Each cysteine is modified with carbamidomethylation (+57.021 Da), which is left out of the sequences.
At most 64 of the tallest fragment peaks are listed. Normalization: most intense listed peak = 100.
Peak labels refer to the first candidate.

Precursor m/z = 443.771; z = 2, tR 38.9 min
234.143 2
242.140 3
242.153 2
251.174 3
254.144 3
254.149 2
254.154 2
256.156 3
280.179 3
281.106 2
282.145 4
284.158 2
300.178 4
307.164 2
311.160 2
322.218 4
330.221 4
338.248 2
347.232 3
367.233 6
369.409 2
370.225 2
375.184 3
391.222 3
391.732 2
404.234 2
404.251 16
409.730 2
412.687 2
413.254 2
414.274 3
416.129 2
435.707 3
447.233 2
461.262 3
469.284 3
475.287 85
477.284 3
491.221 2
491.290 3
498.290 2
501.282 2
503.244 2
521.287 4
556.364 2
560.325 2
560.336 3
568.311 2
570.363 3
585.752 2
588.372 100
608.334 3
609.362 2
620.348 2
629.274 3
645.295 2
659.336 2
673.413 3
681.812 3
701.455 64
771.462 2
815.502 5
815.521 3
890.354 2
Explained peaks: 234.143 -> y2 | 282.145 -> b3-NH3 | 347.232 -> y3 | 404.251 -> y4 | 475.287 -> y5 | 570.363 -> y6-H2O | 588.372 -> y6 | 701.455 -> y7 | 815.502 -> y8
Sequences that fit:
* ANILAGLSK [99%]
Mods: none
Chemical formula: C39H71N11O12
Monoisotopic mass: 885.5284 Da
Matched intensity: 66%
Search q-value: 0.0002
From protein: GDP-mannose 4,6-dehydratase (NEF87_004317, A0ABY6HWY8)
Protein positions: 225-233
Measured neutral mass: 885.527 Da
Residues whose order the peaks leave open: S8-K9

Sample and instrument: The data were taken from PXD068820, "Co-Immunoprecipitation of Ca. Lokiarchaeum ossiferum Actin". Sample from Candidatus Lokiarchaeum ossiferum. Mild formaldehyde crosslinking, detergent lysis, anti-Lokiactin or IgG magnetic-bead IP; on-bead LysC/trypsin digestion, C18 StageTips; nanoLC (Aurora C18, 60 min gradient) on timsTOF HT in DDA-PASEF mode; FragPipe label-free quantification. Conditions of this sample: material: formaldehyde-crosslinked cell lysate; treatment: IgG beads (control); extract: immunoprecipitation, on-bead digest. The digestion used trypsin. Data were collected on timsTOF HT.